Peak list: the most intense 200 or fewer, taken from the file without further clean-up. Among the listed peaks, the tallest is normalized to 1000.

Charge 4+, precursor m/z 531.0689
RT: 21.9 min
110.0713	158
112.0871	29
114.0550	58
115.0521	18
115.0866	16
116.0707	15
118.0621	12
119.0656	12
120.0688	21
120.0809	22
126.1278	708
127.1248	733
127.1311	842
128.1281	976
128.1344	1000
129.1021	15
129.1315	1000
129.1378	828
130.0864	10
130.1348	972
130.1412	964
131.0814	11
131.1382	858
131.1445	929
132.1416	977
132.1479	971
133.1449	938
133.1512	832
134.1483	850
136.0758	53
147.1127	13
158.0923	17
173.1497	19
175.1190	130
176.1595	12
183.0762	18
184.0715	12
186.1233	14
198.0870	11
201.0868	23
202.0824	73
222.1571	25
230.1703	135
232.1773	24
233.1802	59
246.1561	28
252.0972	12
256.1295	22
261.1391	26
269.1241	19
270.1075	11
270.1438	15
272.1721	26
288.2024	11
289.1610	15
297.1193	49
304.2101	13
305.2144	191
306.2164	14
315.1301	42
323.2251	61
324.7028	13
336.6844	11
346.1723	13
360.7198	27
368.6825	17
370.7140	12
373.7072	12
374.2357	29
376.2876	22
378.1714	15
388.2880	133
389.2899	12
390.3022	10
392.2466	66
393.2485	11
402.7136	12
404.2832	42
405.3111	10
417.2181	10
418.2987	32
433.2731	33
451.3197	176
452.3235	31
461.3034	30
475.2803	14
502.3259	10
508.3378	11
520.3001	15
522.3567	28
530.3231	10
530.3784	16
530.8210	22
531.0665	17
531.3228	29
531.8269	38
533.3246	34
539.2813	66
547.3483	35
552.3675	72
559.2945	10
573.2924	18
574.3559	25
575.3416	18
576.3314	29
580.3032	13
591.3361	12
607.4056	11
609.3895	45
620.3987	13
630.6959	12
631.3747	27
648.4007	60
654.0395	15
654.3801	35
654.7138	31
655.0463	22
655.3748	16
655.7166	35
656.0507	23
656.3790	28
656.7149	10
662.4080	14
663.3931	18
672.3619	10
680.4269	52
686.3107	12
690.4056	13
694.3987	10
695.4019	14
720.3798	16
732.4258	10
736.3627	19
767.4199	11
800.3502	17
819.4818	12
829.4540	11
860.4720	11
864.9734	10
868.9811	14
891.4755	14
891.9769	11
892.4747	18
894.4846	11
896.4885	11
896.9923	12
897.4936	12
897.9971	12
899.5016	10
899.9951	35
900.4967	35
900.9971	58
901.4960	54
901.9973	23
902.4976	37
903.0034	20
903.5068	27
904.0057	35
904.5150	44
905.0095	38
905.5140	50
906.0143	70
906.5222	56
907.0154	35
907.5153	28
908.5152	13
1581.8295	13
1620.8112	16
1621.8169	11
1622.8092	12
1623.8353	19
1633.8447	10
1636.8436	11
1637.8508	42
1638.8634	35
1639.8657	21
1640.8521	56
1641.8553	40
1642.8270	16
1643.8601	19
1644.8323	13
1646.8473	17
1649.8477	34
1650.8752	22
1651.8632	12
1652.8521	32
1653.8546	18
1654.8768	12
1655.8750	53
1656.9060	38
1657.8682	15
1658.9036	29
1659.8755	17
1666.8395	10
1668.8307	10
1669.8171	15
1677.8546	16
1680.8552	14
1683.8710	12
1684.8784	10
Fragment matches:
451.3197  y_1 +K[+304.2071]
522.3567  y_2 +A
609.3895  y_3 +S
680.4269  y_4 +A
404.2832  b_1 +[+304.2071]-V
461.3034  b_2 +G
576.3314  b_3 +D
732.4258  b_4 +R
663.3931  y_4-NH3
574.3559  b_5-NH3++
631.3747  b_6-NH3++
376.2876  a_1
531.0665  precursor++++
112.0871  imm R-NH3
136.0758  imm Y
305.2144  tag ion
126.1278  reporter ion
127.1248  reporter ion
127.1311  reporter ion
128.1281  reporter ion
128.1344  reporter ion
129.1315  reporter ion
129.1378  reporter ion
130.1348  reporter ion
130.1412  reporter ion
131.1382  reporter ion
131.1445  reporter ion
132.1416  reporter ion
132.1479  reporter ion
133.1449  reporter ion
133.1512  reporter ion
134.1483  reporter ion
306.2164  tag ion iso1
452.3235  y_1 iso1
Ranking:
1. [+304.2071]-VGDRK[+304.2071]NYASAK[+304.2071], probability 99%
Mods: a TMTpro tag on the N-terminus, a TMTpro tag on K5 and a TMTpro tag on K11 | Elemental formula: C75[13C]21H160N20[15N]6O26 | Calculated monoisotopic mass: 2120.2524 Da | Explained intensity: 78% | Bond coverage: 8 of 10 | Protein: Nucleolar protein 58 (NOP58, Q9Y2X3) | Location: 211-221 | Order taken from the database: K5-Y7

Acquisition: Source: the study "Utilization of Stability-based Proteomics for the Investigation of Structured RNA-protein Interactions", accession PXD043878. Source organism: Homo sapiens. Experimental condition: strain: LNCaP; material: nuclear lysate. Protein cleavage by trypsin. Instrument: Orbitrap Exploris 480 (fragmentation by HCD).